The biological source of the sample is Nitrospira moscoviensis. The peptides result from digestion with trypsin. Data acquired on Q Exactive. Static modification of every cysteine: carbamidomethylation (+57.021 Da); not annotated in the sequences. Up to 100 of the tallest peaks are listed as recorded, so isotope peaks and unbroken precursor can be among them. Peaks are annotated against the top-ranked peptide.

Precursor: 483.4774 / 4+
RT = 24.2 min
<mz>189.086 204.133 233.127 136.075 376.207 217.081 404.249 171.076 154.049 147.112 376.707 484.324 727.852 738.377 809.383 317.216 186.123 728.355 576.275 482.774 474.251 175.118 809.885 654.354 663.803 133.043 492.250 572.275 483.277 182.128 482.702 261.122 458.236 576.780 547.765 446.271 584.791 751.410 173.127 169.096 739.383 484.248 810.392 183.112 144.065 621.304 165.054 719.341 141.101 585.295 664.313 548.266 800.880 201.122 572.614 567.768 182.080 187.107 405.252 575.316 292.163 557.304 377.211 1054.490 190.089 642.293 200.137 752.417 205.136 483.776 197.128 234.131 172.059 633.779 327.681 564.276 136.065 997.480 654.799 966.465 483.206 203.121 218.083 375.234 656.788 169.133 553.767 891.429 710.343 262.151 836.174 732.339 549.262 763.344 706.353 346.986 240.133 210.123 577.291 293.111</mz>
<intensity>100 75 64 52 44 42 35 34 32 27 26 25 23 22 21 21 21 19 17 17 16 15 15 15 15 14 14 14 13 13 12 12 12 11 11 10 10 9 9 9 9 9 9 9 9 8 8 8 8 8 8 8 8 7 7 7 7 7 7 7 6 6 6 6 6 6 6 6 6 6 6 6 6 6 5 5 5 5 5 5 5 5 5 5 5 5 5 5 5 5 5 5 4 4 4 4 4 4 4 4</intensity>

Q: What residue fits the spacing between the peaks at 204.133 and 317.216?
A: That is a gap of 113.083, so it matches leucine or isoleucine (L/I) (residue mass 113.084).

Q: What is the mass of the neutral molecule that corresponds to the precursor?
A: The value is 1929.880 Da, the product of (m/z − 1.00728) and 4.

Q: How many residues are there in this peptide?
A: The peptide has 16 residues.

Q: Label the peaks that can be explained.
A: 133.043 = imm(C(cam)), 136.075 = imm(Y), 147.112 = y1, 173.127 = int. SL-CO, 183.112 = int. SL-H2O, 186.123 = y2-H2O, 187.107 = y2-NH3, 189.086 = a2, 190.089 = a2 iso1, 201.122 = int. SL, 204.133 = y2, 205.136 = y2 iso1, 217.081 = b2, 218.083 = b2 iso1, 233.127 = int. PY-CO, 234.131 = int. PY-CO iso1, 261.122 = int. PY, 292.163 = int. YK, 317.216 = y3, 404.249 = y4, 405.252 = y4 iso1, 564.276 = y5, 572.275 = y14+++, 572.614 = y14+++ iso1, 621.304 = y6, 654.799 = y11-H2O++, 663.803 = y11++, 719.341 = y12-NH3++, 727.852 = y12++, 728.355 = y12++ iso1, 809.383 = y13++, 809.885 = y13++ iso1, 810.392 = y13++ iso2

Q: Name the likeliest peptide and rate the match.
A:
1. SEPYKYREEQGCSLGK | firm, 99%

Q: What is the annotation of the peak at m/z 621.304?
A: m/z: 621.304 | Ion: y6 | Description: the last 6 residues (GCSLGK), charge 1+

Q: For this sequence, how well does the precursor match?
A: The calculated value is m/z 483.4795, and the resulting error is -4.4 ppm.